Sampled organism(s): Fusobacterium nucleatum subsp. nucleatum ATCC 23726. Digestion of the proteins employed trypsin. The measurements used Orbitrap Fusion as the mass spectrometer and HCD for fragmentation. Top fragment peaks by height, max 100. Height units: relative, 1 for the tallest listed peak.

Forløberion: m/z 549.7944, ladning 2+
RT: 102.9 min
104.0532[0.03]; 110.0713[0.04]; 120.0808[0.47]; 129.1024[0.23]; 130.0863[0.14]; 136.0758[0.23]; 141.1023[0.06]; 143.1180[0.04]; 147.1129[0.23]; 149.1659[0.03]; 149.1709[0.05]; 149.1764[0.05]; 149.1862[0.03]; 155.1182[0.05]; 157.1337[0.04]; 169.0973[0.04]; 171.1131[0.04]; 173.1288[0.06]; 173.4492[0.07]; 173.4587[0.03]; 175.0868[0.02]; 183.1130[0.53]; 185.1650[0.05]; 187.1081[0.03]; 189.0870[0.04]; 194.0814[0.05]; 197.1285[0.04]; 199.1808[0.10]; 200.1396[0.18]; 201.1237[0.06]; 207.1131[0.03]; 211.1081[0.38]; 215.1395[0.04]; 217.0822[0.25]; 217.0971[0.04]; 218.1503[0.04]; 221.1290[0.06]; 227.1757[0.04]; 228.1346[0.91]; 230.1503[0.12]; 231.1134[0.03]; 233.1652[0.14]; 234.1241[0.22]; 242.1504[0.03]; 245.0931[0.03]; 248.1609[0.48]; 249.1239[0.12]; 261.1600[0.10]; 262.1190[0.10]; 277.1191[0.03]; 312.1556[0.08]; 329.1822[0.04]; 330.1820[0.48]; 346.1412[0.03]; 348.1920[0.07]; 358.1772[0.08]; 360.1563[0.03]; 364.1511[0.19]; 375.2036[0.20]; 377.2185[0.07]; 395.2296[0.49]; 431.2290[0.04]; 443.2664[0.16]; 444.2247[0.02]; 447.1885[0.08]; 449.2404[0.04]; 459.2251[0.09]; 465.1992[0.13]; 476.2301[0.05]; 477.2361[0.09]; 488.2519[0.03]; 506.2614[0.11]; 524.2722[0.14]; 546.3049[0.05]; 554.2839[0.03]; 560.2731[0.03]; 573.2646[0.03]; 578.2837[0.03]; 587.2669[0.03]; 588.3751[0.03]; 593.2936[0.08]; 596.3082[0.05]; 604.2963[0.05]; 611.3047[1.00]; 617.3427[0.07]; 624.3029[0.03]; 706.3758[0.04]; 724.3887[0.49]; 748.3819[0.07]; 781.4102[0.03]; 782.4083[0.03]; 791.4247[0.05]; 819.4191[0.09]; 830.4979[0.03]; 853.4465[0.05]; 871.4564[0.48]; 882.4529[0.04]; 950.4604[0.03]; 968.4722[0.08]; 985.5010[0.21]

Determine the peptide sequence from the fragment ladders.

Precursor m/z = 549.7944, charge = 2+, neutral mass = 1097.574 Da.

y fragments, read from the C-terminus, starting with one water and one proton (19.018):
y1 147.1129: +128.0951 = K
y2 248.1609: +101.0480 = T
y3 395.2296: +147.0687 = F
y4 524.2722: +129.0426 = E
y5 611.3047: +87.0325 = S
y6 724.3887: +113.0840 = L/I
y7 871.4564: +147.0677 = F
y8 985.5010: +114.0446 = N
The whole peptide (MH+) lies 113.08 above the last y ion, matching L/I

Beginning at a proton (1.007), read the b ions from the N-terminus:
b2 228.1346: +227.1273 = a gap that may be A + R, or L/I + N, or Q + V (this step gives no order)
b3 375.2036: +147.0690 = F

Answer: the peptide is LNFLSEFTK, with calculated mass 1097.576 Da. The masses do not tell L from I, so that choice is not read from the ladders.

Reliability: 99%
Fragment ions: 120.0808 is immonium F, 129.1024 is y1-H2O, 130.0863 is y1-NH3, 147.1129 is y1, 173.1288 is int. LS-CO, 183.1130 is int. LS-H2O, 189.0870 is int. SE-CO, 200.1396 is a2, 201.1237 is int. LS, 211.1081 is b2-NH3, 217.0822 is int. SE, 221.1290 is int. FT-CO, 228.1346 is b2, 230.1503 is y2-H2O, 231.1134 is int. FT-H2O, 233.1652 is int. FL-CO, 234.1241 is int. NF-CO, 248.1609 is y2, 249.1239 is int. FT, 261.1600 is int. FL, 262.1190 is int. NF, 277.1191 is int. EF, 330.1820 is int. FLS-H2O, 346.1412 is int. SEF-H2O, 348.1920 is int. FLS, 358.1772 is b3-NH3, 364.1511 is int. SEF, 375.2036 is b3, 377.2185 is y3-H2O, 395.2296 is y3, 465.1992 is int. SEFT, 477.2361 is int. FLSE, 506.2614 is y4-H2O, 524.2722 is y4, 593.2936 is y5-H2O, 611.3047 is y5, 706.3758 is y6-H2O, 724.3887 is y6, 853.4465 is y7-H2O, 871.4564 is y7, 968.4722 is y8-NH3, 985.5010 is y8